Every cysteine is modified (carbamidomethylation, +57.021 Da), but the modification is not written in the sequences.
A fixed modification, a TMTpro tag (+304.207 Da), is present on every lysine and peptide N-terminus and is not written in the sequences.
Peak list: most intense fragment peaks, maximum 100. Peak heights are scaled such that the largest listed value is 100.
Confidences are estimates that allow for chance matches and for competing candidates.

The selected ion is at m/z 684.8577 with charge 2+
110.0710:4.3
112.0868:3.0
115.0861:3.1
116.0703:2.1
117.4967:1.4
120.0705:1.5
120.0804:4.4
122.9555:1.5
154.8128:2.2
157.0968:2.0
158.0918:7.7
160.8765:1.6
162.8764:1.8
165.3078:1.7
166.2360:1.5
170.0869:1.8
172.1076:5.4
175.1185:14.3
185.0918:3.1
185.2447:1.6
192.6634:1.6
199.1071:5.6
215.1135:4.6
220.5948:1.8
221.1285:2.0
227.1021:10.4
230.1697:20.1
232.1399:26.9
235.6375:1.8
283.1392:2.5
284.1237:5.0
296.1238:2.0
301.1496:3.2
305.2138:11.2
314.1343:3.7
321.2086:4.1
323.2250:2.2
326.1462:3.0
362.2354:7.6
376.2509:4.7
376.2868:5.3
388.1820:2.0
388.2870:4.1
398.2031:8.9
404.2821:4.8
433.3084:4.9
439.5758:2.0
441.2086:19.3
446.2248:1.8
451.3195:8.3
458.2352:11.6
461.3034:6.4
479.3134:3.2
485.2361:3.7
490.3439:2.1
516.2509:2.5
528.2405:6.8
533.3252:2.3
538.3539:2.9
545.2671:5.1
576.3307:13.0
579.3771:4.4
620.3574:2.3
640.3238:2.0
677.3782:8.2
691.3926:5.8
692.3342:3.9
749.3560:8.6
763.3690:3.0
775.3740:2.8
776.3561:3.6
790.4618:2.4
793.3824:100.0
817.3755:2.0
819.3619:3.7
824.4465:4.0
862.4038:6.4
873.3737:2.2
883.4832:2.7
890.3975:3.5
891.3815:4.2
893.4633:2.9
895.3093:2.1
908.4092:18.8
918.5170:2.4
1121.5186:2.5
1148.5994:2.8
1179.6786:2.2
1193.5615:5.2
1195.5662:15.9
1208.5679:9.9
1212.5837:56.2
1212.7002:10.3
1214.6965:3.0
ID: GVN[Deamidated]TFSPEGR, 99%
Formula: C53[13C]7H94N14[15N]2O20 | Calculated monoisotopic mass: 1367.7006 Da | Precursor error: +0.2 ppm | Share of listed intensity explained: 53% | Cleavages seen: 8 of 9 | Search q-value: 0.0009 | Protein's organism: Mus musculus | Observed mass: 1367.701 Da | Stretches of unproven order: P7-E8
Assignments: y1 (175.1185); y2 (232.1399); y4 (458.2352); y5 (545.2671); y6 (692.3342); y7 (793.3824); y8 (908.4092); b1 (362.2354); b2 (461.3034); b3 (576.3307); b4 (677.3782); b5 (824.4465); y1-NH3 (158.0918); y2-NH3 (215.1135); y4-NH3 (441.2086); y5-NH3 (528.2405); y7-H2O (775.3740); y7-NH3 (776.3561); y8-H2O (890.3975); y8-NH3 (891.3815); b6-H2O (893.4633); a2 (433.3084); internal-SP-CO (157.0968); internal-SP (185.0918); internal-PE-CO (199.1071); internal-PE (227.1021); internal-PEG (284.1237); internal-SPE-H2O (296.1238); internal-SPE (314.1343); imm. R-NH3 (112.0868); imm. F (120.0804); tag ion (305.2138)

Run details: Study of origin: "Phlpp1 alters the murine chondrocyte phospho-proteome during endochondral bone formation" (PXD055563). Taxon: Mus musculus. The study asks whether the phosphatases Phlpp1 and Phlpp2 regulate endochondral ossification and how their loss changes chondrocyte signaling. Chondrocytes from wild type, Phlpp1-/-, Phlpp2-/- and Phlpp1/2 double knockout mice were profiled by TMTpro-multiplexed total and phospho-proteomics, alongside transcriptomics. Experimental condition: material: chondrocytes; extract: total protein (unenriched); fraction: 05. The proteins underwent trypsin digestion. Source instrument: Orbitrap Fusion Lumos.